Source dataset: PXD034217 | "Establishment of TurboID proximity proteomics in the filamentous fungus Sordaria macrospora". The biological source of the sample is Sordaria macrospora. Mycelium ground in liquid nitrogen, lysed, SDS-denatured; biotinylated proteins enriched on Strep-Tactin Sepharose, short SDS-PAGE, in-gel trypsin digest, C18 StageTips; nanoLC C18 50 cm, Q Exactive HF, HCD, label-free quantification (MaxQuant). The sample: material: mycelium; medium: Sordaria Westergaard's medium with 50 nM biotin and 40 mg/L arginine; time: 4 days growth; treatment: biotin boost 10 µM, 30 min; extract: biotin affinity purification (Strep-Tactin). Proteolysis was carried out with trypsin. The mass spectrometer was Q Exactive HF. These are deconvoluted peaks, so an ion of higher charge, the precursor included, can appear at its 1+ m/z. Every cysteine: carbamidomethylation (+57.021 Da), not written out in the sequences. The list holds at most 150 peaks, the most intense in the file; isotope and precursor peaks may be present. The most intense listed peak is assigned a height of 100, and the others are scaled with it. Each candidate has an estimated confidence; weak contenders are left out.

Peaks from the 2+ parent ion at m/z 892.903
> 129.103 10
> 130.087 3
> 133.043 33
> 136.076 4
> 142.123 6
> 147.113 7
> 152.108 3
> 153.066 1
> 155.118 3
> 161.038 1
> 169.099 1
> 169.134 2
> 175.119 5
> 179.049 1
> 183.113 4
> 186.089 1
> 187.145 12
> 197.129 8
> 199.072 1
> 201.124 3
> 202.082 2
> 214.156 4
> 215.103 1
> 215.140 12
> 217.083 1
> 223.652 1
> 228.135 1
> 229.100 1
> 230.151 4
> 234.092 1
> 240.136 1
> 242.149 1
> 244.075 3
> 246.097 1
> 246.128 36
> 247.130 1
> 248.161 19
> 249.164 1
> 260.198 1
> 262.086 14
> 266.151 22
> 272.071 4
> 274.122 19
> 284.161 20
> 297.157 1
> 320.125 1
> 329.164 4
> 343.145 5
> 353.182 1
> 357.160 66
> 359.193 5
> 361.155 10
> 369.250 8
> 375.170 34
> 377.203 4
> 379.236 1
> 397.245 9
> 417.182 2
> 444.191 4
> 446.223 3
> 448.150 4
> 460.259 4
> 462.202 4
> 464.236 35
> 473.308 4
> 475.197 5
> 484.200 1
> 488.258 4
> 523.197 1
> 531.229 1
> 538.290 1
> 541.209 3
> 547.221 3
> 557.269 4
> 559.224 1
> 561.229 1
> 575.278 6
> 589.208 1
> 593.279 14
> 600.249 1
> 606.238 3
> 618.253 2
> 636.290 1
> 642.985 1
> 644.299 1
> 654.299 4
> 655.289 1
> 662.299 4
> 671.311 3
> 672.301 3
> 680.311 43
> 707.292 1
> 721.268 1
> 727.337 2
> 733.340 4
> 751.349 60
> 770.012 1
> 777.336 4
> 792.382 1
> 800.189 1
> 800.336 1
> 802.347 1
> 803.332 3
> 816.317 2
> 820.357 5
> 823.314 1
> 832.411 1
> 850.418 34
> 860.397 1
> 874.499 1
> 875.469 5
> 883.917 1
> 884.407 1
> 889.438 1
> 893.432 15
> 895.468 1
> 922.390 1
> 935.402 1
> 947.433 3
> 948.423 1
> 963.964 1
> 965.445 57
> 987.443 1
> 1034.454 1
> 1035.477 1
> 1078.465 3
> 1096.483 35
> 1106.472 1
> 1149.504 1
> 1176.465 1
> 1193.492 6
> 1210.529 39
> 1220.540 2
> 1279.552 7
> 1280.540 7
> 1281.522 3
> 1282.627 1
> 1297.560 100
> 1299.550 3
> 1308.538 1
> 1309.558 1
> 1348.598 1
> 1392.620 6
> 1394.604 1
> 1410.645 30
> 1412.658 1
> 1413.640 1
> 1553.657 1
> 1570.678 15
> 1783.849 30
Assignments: y1-H2O+ (129.103); y1-NH3+ (130.087); imm. C(cam) (133.043); y1+ (147.113); int(LS-H2O) (183.113); a2+ (187.145); b2-H2O+ (197.129); int(SE-H2O) (199.072); int(LS) (201.124); int(SN) (202.082); int(DV) (215.103); b2+ (215.140); int(SE) (217.083); y2-H2O+ (230.151); int(TC-CO) (234.092); int(TC-H2O) (244.075); int(CL-CO) (246.128); int(CL-CO) isotope (247.130); y2+ (248.161); y2+ isotope (249.164); int(TC) (262.086); int(CL) (274.122); int(CLS-H2O) (343.145); b3-H2O+ (357.160); y3-H2O+ (359.193); int(CLS) (361.155); b3+ (375.170); y3+ (377.203); int(MDVA) (417.182); y4-H2O+ (446.223); int(SNMD) (448.150); a4+ (460.259); int(TCLS) (462.202); y4+ (464.236); int(CLSN) (475.197); b4+ (488.258); y5+ (593.279); y6-H2O+ (662.299); b6-NH3+ (672.301); y6+ (680.311); y7-H2O+ (733.340); y7+ (751.349); y14-NH3++ (777.336); y8-H2O+ (832.411); y8+ (850.418); b8+ (935.402); y9-H2O+ (947.433); y9-NH3+ (948.423); y9+ (965.445); y10-H2O+ (1078.465); y10+ (1096.483); y11-NH3+ (1193.492); y11+ (1210.529); y12-H2O+ (1279.552); y12-NH3+ (1280.540); y12+ (1297.560); y13+ (1410.645); y14-NH3+ (1553.657); y14+ (1570.678)
Top candidate: LTCLSNMDVASESETK, probability 99%
Elemental formula: C71H121N19O30S2 | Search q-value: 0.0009 | Source protein: Aminopeptidase (SMACR_00380, A0A8S8ZP02) | Location: 273-288 | Order taken from the database: L1-T2